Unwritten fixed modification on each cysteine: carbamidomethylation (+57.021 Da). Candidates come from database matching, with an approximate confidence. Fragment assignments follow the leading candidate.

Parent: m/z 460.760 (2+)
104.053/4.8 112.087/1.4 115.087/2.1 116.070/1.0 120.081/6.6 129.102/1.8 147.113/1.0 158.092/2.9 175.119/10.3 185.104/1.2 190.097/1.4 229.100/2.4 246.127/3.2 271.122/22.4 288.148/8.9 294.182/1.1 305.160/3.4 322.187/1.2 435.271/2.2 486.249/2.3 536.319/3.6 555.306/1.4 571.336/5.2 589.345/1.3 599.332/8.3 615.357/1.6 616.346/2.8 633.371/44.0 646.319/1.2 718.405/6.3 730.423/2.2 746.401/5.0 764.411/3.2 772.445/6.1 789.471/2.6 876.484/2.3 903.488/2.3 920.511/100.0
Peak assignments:
175.119,y1
322.187,y2
435.271,y3
536.319,y4
633.371,y5
789.471,y6
288.148,b2
486.249,b4
599.332,b5
746.401,b6
158.092,y1-NH3
305.160,y2-NH3
615.357,y5-H2O
616.346,y5-NH3
772.445,y6-NH3
271.122,b2-NH3
571.336,a5
718.405,a6
920.511,parent
104.053,imm. M
112.087,imm. R-NH3
120.081,imm. F
Putative peptide: MRPTLFR [0.99]
Elemental formula: C41H69N13O9S | Monoisotopic mass: 919.5062 Da | Explained intensity: 90% | Bond coverage: 6 of 6 | Measured neutral mass: 919.505 Da | Order not shown by the fragments: none

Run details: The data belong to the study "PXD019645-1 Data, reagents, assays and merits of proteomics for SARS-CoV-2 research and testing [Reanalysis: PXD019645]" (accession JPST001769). The protease here was trypsin. These spectra were measured on Orbitrap Fusion Lumos.